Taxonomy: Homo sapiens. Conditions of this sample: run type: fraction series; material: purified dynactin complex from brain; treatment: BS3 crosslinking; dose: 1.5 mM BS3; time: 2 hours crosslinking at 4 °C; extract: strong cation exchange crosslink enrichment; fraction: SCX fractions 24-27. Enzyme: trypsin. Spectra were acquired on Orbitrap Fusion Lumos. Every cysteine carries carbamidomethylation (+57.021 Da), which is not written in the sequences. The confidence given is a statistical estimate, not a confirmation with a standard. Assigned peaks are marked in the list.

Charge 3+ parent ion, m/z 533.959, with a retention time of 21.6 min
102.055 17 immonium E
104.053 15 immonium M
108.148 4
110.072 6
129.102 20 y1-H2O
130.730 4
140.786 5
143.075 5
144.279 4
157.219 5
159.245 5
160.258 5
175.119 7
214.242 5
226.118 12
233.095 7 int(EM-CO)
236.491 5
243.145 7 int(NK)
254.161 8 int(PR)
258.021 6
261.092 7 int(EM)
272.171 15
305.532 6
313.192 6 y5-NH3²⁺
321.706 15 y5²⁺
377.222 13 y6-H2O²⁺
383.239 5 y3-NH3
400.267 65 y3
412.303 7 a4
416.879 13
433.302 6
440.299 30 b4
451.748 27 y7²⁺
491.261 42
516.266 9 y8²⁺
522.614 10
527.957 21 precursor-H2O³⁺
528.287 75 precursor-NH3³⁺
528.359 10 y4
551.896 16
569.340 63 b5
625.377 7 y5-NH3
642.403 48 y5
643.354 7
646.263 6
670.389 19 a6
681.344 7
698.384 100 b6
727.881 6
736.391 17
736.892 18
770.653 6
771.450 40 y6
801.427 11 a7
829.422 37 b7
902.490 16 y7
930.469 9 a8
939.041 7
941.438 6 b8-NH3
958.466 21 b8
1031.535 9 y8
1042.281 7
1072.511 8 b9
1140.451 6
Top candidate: RVALEEMENKPRK [0.99]
Matched intensity: 74%; Backbone bonds with an ion: 7 of 12; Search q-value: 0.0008; From protein: E3 ubiquitin-protein ligase UBR4 (UBR4, Q5T4S7); Observed mass: 1598.855 Da; Order not fixed by the main ion series: R1-L4, P11-K13